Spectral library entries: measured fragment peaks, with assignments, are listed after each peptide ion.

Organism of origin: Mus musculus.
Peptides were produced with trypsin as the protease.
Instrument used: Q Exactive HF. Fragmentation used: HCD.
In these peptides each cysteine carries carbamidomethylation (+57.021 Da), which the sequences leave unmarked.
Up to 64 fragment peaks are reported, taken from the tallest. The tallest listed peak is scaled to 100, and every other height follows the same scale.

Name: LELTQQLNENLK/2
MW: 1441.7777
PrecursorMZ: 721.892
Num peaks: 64
120.081 25
129.066 3
129.102 17 y1-H2O
130.086 11 y1-NH3
136.075 43
143.081 3
147.112 18 y1
159.091 4
173.128 11
175.118 9
182.079 3
183.112 3
187.143 12
197.127 9
201.123 7
207.112 15
212.102 3 TQ-H2O internal
214.153 3 QL-CO internal
215.138 82 a2
219.112 3
221.903 8
223.106 3
225.122 4 b2-H2O
228.132 3 LN internal
230.112 10 TQ internal
233.091 4
235.107 13
242.148 4 QL internal
243.133 100 b2
244.090 4 NE internal
251.101 8
260.196 14 y2
288.133 9
304.957 3
306.144 9
325.186 7
326.170 3
329.148 8
356.216 8 b3
358.173 4 TQQ internal
359.168 6
374.238 11 y3
375.163 10
380.158 4
393.176 4
457.265 4 b4
484.757 4 y8-H2O++
503.279 10 y4
600.294 3 y5-NH3
617.323 24 y5
713.376 3 b6
730.406 22 y6
731.397 3
789.422 8
840.440 3
841.432 13 y7-NH3
854.431 3
858.463 21 y7
952.482 3
969.498 16 y8-NH3
986.529 13 y8
1087.568 34 y9
1200.649 13 y10
1201.637 6
Chance of being right: 0.99

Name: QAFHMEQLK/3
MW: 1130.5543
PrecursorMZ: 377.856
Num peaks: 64
120.080 100 Imm-F
129.066 5
129.102 53 y1-H2O
130.086 42 y1-NH3
136.075 22
143.117 5
147.112 49 y1
154.097 7
155.081 38
166.061 6
171.112 6
175.118 7
176.106 8
182.092 14 b2-H2O
183.076 6 b2-NH3
191.117 5
193.107 5
197.128 9
212.118 5
219.615 26
221.127 4
233.613 5 b4-H2O++
240.096 5 EQ-H2O internal
242.185 4 y2-H2O
246.180 5
257.138 13 FH-CO internal
258.107 6 EQ internal
260.196 21 y2
261.089 5 ME internal
268.107 8
269.106 10 HM internal
283.143 9
285.133 23 FH internal
329.158 11 b3-H2O
333.175 9
356.170 5 AFH internal
363.654 6 b6-H2O++
370.245 6 y3-H2O
371.229 11 y3-NH3
389.146 13 MEQ internal
393.200 24 y6++
416.174 5 FHM internal
427.682 7 b7-H2O++
438.223 6
439.207 16
446.259 12
466.218 15 b4-H2O
466.734 5 y7++
467.201 27 b4-NH3
472.274 8
499.286 7 y4-H2O
506.263 4
517.295 10 y4
526.205 6 HMEQ internal
598.246 7 b5-NH3
607.310 5
609.320 5
639.289 4
648.336 24 y5
726.299 5 b6-H2O
727.286 11 b6-NH3
744.305 7 b6
785.384 6
855.339 5 b7-NH3
Chance of being right: 0.99